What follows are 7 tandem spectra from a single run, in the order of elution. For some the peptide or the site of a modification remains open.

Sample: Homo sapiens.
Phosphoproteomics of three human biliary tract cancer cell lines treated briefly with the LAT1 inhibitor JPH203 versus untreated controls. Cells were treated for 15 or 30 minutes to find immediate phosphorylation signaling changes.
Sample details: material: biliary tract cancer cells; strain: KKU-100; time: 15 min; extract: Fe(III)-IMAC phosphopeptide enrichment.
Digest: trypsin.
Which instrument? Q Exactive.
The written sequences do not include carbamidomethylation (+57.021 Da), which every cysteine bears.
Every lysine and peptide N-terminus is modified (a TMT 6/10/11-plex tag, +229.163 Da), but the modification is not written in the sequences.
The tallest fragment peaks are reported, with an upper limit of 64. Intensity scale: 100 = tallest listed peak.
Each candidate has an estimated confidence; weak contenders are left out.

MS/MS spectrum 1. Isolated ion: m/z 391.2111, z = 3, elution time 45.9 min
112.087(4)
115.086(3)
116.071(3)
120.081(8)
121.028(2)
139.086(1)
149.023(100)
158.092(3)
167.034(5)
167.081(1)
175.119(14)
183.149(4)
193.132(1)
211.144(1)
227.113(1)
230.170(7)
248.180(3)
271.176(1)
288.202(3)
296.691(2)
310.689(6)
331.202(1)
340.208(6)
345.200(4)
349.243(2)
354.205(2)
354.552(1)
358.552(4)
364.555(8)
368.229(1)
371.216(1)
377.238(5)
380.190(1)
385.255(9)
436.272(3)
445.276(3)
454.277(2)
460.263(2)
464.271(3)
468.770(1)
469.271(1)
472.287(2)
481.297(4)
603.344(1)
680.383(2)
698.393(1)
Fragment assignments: 175.119 (y1); 288.202 (y2); 385.255 (y3); 193.132 (y3(2+)); 377.238 (b1); 464.271 (b2); 310.689 (b3(2+)); 158.092 (y1-NH3); 271.176 (y2-NH3); 368.229 (y3-NH3); 454.277 (y4-H3PO4); 603.344 (b3-NH3); 345.200 (b4-H3PO4(2+)); 349.243 (a1); 436.272 (a2); 358.552 (precursor-H3PO4(3+)); 112.087 (Imm-R-NH3); 120.081 (Imm-F); 230.170 (tag ion)
Leading candidate: FSRS[Phospho]PIR (0.99)

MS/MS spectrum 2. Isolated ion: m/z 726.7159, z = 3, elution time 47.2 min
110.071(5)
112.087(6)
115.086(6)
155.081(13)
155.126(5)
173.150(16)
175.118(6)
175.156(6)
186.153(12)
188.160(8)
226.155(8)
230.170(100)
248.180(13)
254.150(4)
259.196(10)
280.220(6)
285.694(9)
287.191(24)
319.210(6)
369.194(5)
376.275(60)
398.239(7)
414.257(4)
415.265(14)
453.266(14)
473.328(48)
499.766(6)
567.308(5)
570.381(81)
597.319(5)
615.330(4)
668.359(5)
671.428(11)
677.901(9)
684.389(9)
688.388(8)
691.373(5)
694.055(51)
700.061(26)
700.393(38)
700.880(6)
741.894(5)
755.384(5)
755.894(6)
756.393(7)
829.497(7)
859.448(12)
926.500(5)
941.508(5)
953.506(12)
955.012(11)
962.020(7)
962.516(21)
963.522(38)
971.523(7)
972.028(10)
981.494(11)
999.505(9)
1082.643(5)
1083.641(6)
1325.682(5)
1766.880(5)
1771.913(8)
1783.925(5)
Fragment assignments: 376.275 (y1); 473.328 (y2); 570.381 (y3); 285.694 (y3(2+)); 671.428 (y4); 829.497 (y6); 1082.643 (y9); 287.191 (b1); 615.330 (b5); 453.266 (b3-H2O); 597.319 (b5-H2O); 668.359 (b6-H2O); 755.384 (b7-H3PO4); 499.766 (b9-H3PO4(2+)); 755.894 (b15-H3PO4(2+)); 259.196 (a1); 694.055 (precursor-H3PO4(3+)); 254.150 (internal-PGV); 112.087 (Imm-R-NH3); 230.170 (tag ion); 756.393 (b15-H3PO4(2+) isotope); 1083.641 (y9 isotope)
Leading candidate: GPSGSAS[Phospho]SRPGVSATPPK (0.50) or GPSGSASS[Phospho]RPGVSATPPK (0.20) or GPS[Phospho]GSASSRPGVSATPPK (0.15) or GPSGS[Phospho]ASSRPGVSATPPK (0.05)
The peaks do not settle the modification site.

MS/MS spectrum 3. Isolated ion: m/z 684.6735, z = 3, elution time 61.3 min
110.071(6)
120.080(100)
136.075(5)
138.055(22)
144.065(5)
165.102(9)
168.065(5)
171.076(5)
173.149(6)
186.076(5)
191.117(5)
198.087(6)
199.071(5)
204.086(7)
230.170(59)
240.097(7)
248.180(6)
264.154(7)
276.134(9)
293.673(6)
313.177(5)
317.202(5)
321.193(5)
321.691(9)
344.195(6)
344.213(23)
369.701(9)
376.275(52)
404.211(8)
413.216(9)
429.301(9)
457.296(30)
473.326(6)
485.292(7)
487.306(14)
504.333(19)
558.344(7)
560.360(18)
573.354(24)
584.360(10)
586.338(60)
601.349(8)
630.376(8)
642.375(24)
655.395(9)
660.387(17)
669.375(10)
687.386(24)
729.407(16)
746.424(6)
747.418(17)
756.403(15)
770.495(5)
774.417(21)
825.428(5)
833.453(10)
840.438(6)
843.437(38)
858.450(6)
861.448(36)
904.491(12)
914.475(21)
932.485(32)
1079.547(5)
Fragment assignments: 376.275 (y1); 504.333 (y2); 344.213 (b1); 457.296 (b2); 586.338 (b3); 687.386 (b4); 774.417 (b5); 861.448 (b6); 932.485 (b7); 1079.547 (b8); 487.306 (y2-NH3); 573.354 (y3-H3PO4); 660.387 (y4-H3PO4); 747.418 (y5-H3PO4); 669.375 (b4-H2O); 756.403 (b5-H2O); 843.437 (b6-H2O); 914.475 (b7-H2O); 429.301 (a2); 558.344 (a3); 746.424 (a5); 833.453 (a6); 904.491 (a7); 276.134 (internal-FQ); 120.080 (Imm-F); 230.170 (tag ion)
Leading candidate: NLETSSAFQSSS[Phospho]QK (0.85) or NLETSSAFQSS[Phospho]SQK (0.15)
The peaks do not settle the modification site.

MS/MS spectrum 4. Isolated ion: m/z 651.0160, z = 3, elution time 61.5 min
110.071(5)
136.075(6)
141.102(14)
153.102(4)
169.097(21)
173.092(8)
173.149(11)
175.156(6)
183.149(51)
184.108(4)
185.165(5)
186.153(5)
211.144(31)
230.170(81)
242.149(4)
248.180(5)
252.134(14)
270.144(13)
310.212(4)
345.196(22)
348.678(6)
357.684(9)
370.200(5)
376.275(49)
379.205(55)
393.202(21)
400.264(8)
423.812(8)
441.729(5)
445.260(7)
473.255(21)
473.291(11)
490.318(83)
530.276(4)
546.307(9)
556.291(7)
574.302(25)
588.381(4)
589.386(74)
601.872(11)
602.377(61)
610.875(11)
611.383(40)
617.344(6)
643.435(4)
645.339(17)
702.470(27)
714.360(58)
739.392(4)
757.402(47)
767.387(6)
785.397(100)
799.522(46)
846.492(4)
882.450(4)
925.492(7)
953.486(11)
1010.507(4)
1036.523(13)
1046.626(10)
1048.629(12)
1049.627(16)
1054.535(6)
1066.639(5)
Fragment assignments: 376.275 (y1); 490.318 (y2); 589.386 (y3); 702.470 (y4); 799.522 (y5); 400.264 (y5(2+)); 345.196 (b1); 473.255 (b2); 574.302 (b3); 645.339 (b4); 473.291 (y2-NH3); 556.291 (b3-H2O); 714.360 (b5-H3PO4); 785.397 (b6-H3PO4); 882.450 (b7-H3PO4); 953.486 (b8-H3PO4); 1054.535 (b9-H3PO4); 445.260 (a2); 546.307 (a3); 617.344 (a4); 141.102 (internal-AP-CO); 169.097 (internal-AP); 173.092 (internal-TA); 183.149 (internal-PL-CO); 211.144 (internal-PL); 252.134 (internal-PAT-H2O); 270.144 (internal-PAT); 310.212 (internal-PLV); 230.170 (tag ion)
Leading candidate: DQTAS[Phospho]APATPLVNK (0.99)

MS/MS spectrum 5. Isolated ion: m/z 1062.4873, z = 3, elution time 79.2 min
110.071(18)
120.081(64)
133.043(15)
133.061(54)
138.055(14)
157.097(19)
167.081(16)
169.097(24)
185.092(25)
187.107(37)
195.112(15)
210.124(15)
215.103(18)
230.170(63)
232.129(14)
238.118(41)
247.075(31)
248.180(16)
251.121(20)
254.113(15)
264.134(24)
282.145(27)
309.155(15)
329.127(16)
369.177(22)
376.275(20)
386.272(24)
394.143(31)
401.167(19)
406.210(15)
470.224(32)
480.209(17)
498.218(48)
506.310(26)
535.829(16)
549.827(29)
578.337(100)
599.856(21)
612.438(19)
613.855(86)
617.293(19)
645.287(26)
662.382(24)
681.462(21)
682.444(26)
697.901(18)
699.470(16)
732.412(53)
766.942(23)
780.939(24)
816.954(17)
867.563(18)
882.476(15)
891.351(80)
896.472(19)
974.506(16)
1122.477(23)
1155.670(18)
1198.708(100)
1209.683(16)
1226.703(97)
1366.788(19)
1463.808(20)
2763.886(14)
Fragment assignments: 133.061 (y1); 232.129 (y2); 1122.477 (y10); 386.272 (b1); 612.438 (b3); 699.470 (b4); 867.563 (b6); 506.310 (b8(2+)); 549.827 (b9(2+)); 1155.670 (b10); 578.337 (b10(2+)); 1226.703 (b11); 613.855 (b11(2+)); 662.382 (b12(2+)); 697.901 (b13(2+)); 215.103 (y2-NH3); 681.462 (b4-H2O); 682.444 (b4-NH3); 1209.683 (b11-NH3); 1463.808 (b14-H3PO4); 732.412 (b14-H3PO4(2+)); 780.939 (b15-H3PO4(2+)); 896.472 (b17-H3PO4(2+)); 1198.708 (a11); 157.097 (internal-SP-CO); 167.081 (internal-SP-H2O); 169.097 (internal-PA); 185.092 (internal-SP); 195.112 (internal-PP); 247.075 (internal-MD); 264.134 (internal-SPP-H2O); 282.145 (internal-SPP); 329.127 (internal-PAC); 369.177 (internal-SSPP); 394.143 (internal-FMD); 401.167 (internal-PSSE); 498.218 (internal-PPSSE); 645.287 (internal-PPSSEF); 120.081 (Imm-F); 133.043 (Imm-C(cam)); 230.170 (tag ion)
Leading candidate: RLLSPAGSSGAPAS[Phospho]PACSSPPSSEFMDVN (0.99)

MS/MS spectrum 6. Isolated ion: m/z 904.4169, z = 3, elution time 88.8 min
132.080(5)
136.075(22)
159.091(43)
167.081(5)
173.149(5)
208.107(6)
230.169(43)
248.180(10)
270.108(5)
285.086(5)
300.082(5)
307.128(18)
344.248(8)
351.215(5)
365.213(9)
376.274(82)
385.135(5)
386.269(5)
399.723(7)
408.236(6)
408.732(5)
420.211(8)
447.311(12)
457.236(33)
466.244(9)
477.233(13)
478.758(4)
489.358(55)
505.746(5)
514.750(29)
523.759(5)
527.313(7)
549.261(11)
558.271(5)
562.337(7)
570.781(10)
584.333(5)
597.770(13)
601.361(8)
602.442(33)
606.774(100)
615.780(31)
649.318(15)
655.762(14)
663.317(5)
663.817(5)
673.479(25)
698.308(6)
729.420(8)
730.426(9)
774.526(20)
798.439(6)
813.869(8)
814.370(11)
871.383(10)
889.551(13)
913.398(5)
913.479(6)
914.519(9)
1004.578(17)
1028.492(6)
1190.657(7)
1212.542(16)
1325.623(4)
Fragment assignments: 376.274 (y1); 489.358 (y2); 602.442 (y3); 673.479 (y4); 774.526 (y5); 889.551 (y6); 1004.578 (y7); 1190.657 (y8); 386.269 (b1); 601.361 (b4); 729.420 (b5); 365.213 (b5(2+)); 527.313 (b3-NH3); 584.333 (b4-NH3); 798.439 (b6-H3PO4); 399.723 (b6-H3PO4(2+)); 457.236 (b7-H3PO4(2+)); 1028.492 (b8-H3PO4); 514.750 (b8-H3PO4(2+)); 655.762 (b10-H3PO4(2+)); 159.091 (Imm-W); 230.169 (tag ion)
Leading candidate: RGTGQS[Phospho]DDS[Phospho]DIWDDTALIK (0.99)

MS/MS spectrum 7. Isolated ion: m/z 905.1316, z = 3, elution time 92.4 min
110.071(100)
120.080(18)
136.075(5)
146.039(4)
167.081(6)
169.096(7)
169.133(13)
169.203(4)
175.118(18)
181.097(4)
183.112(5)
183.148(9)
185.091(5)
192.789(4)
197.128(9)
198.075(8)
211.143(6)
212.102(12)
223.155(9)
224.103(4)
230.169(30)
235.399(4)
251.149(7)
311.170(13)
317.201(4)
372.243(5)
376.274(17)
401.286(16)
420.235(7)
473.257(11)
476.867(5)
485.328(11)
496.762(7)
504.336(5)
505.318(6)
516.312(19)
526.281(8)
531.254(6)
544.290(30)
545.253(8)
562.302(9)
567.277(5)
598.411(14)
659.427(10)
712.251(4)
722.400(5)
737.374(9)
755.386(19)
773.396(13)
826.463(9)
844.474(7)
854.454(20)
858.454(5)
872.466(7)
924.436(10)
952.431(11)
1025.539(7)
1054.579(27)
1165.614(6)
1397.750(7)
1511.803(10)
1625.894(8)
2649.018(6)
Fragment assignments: 175.118 (y1); 401.286 (y3); 516.312 (y4); 1054.579 (y9); 1397.750 (y12); 1511.803 (y13); 317.201 (b1); 952.431 (b7); 545.253 (b8(2+)); 1165.614 (y10-H2O); 473.257 (b3-H3PO4); 544.290 (b4-H3PO4); 755.386 (b6-H3PO4); 854.454 (b7-H3PO4); 924.436 (a7); 872.466 (precursor-H3PO4(3+)); 169.096 (internal-AP); 169.133 (internal-PV-CO); 197.128 (internal-PV); 212.102 (internal-PN); 223.155 (internal-HI-CO); 251.149 (internal-HI); 311.170 (internal-PNV); 110.071 (Imm-H); 230.169 (tag ion)
Leading candidate: SSS[Phospho]APNVHINTIEPVNIDDLIR (0.60) or SS[Phospho]SAPNVHINTIEPVNIDDLIR (0.35)
The peaks do not settle the modification site.